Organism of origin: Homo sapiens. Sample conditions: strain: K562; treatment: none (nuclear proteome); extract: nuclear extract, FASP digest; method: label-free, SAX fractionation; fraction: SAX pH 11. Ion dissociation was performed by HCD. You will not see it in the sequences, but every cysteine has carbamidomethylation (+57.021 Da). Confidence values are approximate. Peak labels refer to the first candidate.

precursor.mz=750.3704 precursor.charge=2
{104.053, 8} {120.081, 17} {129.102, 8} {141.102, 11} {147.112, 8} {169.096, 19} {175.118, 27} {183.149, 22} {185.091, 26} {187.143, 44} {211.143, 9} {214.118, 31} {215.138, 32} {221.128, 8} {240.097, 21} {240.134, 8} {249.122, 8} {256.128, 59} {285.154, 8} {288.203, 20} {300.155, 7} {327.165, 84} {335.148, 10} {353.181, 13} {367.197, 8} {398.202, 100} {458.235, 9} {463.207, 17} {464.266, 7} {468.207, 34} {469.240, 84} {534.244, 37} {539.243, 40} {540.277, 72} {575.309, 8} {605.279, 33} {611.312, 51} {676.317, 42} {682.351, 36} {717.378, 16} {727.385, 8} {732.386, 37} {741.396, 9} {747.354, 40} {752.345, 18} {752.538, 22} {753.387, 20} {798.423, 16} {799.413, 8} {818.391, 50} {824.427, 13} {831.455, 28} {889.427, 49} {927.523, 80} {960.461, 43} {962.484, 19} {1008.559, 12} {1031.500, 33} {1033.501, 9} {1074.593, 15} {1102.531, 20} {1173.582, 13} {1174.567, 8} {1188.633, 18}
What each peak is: 175.118 y1, 335.148 y2, 463.207 y3, 534.244 y4, 605.279 y5, 676.317 y6, 747.354 y7, 818.391 y8, 889.427 y9, 960.461 y10, 1031.500 y11, 1102.531 y12, 1173.582 y13, 185.091 b2, 256.128 b3, 327.165 b4, 398.202 b5, 469.240 b6, 540.277 b7, 611.312 b8, 682.351 b9, 753.387 b10, 824.427 b11, 214.118 int(AAA), 285.154 int(AAAA)
Interpretation: (ac)-AAAAAAAAAAAAAAQCR
Assignment confidence: 99%
Modifications: acetylation on the N-terminus
Formula: C60H102N22O21S
Calculated mass: 1498.7311 Da
Share of listed intensity explained: 59%
Bonds covered: 15 of 16
From protein: Ligand-dependent nuclear receptor corepressor-like protein (LCORL, Q8N3X6)
Position in protein: 9-25
Protein's organism: Homo sapiens
Order taken from the database: A1-A2